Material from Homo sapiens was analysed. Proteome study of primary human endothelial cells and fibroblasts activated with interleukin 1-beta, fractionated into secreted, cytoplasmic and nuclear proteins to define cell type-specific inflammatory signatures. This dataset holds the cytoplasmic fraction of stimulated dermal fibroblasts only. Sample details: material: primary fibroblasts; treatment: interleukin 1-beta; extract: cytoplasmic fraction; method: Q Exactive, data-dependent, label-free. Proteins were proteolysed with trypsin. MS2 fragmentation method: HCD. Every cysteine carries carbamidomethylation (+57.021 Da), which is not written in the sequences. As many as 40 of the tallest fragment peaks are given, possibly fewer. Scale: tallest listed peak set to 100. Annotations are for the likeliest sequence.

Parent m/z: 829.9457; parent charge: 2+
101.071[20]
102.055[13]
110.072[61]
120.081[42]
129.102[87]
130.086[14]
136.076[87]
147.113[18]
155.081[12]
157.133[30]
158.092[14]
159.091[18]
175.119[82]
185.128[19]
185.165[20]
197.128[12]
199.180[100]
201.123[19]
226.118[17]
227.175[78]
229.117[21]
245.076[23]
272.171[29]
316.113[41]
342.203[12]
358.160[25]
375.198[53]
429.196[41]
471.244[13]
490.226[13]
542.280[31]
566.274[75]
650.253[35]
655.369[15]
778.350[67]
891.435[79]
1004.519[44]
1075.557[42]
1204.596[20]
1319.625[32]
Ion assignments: 102.055 (E immonium); 157.133 (internal-AI-CO); 158.092 (y1-NH3+); 175.119 (y1+); 185.128 (internal-AI); 199.180 (a2+); 201.123 (internal-ID-CO); 227.175 (b2+); 229.117 (internal-ID); 245.076 (internal-DE); 316.113 (internal-DEA); 342.203 (internal-LID); 358.160 (internal-IDE); 375.198 (y3+); 429.196 (internal-IDEA); 471.244 (internal-LIDE); 490.226 (y4+); 650.253 (y5+); 655.369 (b6+); 778.350 (y6+); 891.435 (y7+); 1004.519 (y8+); 1075.557 (y9+); 1204.596 (y10+); 1319.625 (y11+)
Top candidate: LLIDEAILKCDAER
Reliability: near certain
Formula: C71H123N19O24S
Bond coverage: 11 of 13
Source protein: Serine--tRNA ligase, cytoplasmic (SARS1, P49591)
Residues: 108-121
Organism: Homo sapiens